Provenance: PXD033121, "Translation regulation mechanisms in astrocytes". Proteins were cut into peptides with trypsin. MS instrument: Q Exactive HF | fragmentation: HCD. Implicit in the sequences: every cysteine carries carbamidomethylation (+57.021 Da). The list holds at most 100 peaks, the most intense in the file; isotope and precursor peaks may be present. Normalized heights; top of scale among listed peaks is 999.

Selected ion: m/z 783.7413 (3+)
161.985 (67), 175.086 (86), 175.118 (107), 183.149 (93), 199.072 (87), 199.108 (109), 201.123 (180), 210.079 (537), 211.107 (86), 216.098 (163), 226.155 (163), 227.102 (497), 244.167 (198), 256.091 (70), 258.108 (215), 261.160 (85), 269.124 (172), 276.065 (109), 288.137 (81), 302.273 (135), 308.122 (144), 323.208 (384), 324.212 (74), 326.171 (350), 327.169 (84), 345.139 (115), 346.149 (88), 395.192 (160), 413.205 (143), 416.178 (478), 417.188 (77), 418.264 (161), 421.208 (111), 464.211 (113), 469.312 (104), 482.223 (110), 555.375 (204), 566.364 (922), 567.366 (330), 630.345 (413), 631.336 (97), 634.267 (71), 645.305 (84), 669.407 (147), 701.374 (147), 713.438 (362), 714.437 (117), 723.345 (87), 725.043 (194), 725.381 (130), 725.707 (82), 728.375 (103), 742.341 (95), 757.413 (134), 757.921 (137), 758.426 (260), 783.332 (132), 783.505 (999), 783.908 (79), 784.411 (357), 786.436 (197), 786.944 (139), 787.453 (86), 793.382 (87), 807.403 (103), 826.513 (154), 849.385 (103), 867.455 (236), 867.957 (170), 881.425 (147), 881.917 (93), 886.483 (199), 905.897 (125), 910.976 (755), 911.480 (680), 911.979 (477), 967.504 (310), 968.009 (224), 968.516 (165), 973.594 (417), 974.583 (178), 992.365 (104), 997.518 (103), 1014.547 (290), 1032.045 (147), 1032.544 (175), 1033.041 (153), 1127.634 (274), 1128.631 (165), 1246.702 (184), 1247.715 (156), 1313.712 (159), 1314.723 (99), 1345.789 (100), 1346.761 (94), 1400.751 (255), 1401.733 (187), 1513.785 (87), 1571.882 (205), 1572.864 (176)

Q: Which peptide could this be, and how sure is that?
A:
- ASQEISGYLSWLQQKPDGTIK: almost certain

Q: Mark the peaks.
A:
- y4-NH3(2+), 201.123
- b3-H2O, 269.124
- int. SGY, 308.122
- int. SQE, 345.139
- b4, 416.178
- y4, 418.264
- int. ISGY, 421.208
- y6, 630.345
- y13(2+), 757.413
- y13(2+) 13C, 757.921
- y7, 758.426
- y15(2+), 867.455
- y15(2+) 13C, 867.957
- y8, 886.483
- y16(2+), 910.976
- y16(2+) 13C, 911.480
- y16(2+) 13C2, 911.979
- y17(2+), 967.504
- y17(2+) 13C, 968.009
- y17(2+) 13C2, 968.516
- y9-NH3, 997.518
- y9, 1014.547
- y18(2+), 1032.045
- y18(2+) 13C, 1032.544
- y18(2+) 13C2, 1033.041
- y10, 1127.634
- y10 13C, 1128.631
- y11, 1313.712
- y11 13C, 1314.723
- y12, 1400.751

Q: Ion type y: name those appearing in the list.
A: y4, y6, y7, y8, y9, y10, y11, y12, y13, y15, y16, y17 and y18.

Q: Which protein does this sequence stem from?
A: Immunoglobulin kappa chain variable 9-124 (Igkv9-124, A0A0G2JDR3), residues 47 to 67.

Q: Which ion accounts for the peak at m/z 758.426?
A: The peak at m/z 758.426 belongs to y7, i.e. the last 7 residues (KPDGTIK), charge 1+.